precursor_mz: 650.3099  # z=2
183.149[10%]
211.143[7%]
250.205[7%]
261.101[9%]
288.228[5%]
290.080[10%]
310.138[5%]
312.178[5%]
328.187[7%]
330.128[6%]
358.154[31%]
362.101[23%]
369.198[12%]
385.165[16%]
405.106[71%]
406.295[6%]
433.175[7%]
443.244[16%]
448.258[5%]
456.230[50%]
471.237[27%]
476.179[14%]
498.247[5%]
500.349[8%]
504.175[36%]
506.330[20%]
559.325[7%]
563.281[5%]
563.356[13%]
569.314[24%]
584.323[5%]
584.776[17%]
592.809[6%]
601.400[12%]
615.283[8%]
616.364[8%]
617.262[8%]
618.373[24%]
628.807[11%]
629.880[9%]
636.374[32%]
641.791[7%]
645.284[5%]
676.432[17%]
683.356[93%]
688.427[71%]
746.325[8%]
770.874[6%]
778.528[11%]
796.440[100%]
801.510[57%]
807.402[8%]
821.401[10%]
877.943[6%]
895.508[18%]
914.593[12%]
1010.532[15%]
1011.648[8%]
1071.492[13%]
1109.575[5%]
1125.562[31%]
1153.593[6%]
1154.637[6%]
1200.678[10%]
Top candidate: (+43.01)-MDDVINISGHR
Chance of being right: 99%
Modifications: carbamylation on the N-terminus | Calculated monoisotopic mass: 1298.6037 Da | Error: +1.2 ppm | Explained intensity: 46% | Backbone bonds with an ion: 9 of 10 | From protein: Acetyl-coenzyme A synthetase 2-like, mitochondrial (ACSS1, Q9NUB1) | Protein's organism: Homo sapiens | Order taken from the database: H10-R11
Fragment ions:
183.149[10%] <n/a>
211.143[7%] <n/a>
250.205[7%] <n/a>
261.101[9%] <n/a>
288.228[5%] <n/a>
290.080[10%] <b(2)>
310.138[5%] <n/a>
312.178[5%] <y(2)>
328.187[7%] <int DVI>
330.128[6%] <int DDV>
358.154[31%] <n/a>
362.101[23%] <n/a>
369.198[12%] <y(3)>
385.165[16%] <n/a>
405.106[71%] <b(3)>
406.295[6%] <n/a>
433.175[7%] <n/a>
443.244[16%] <n/a>
448.258[5%] <y(8)²⁺>
456.230[50%] <y(4)>
471.237[27%] <n/a>
476.179[14%] <a(4)>
498.247[5%] <n/a>
500.349[8%] <n/a>
504.175[36%] <b(4)>
506.330[20%] <n/a>
559.325[7%] <n/a>
563.281[5%] <y(10)²⁺>
563.356[13%] <n/a>
569.314[24%] <y(5)>
584.323[5%] <n/a>
584.776[17%] <n/a>
592.809[6%] <n/a>
601.400[12%] <n/a>
615.283[8%] <n/a>
616.364[8%] <n/a>
617.262[8%] <b(5)>
618.373[24%] <n/a>
628.807[11%] <n/a>
629.880[9%] <n/a>
636.374[32%] <n/a>
641.791[7%] <precursor-NH3²⁺>
645.284[5%] <n/a>
676.432[17%] <n/a>
683.356[93%] <y(6)>
688.427[71%] <n/a>
746.325[8%] <n/a>
770.874[6%] <n/a>
778.528[11%] <n/a>
796.440[100%] <y(7)>
801.510[57%] <n/a>
807.402[8%] <n/a>
821.401[10%] <n/a>
877.943[6%] <n/a>
895.508[18%] <y(8)>
914.593[12%] <n/a>
1010.532[15%] <y(9)>
1011.648[8%] <n/a>
1071.492[13%] <n/a>
1109.575[5%] <n/a>
1125.562[31%] <y(10)>
1153.593[6%] <n/a>
1154.637[6%] <n/a>
1200.678[10%] <n/a>

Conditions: This one is from Homo sapiens. Sample details: strain: BT-474; material: cultured breast cancer cells; extract: full proteome, hydrophilic strong anion exchange fractionation; fraction: 10. Proteins were subjected to digestion with trypsin. Which fragmentation method? HCD.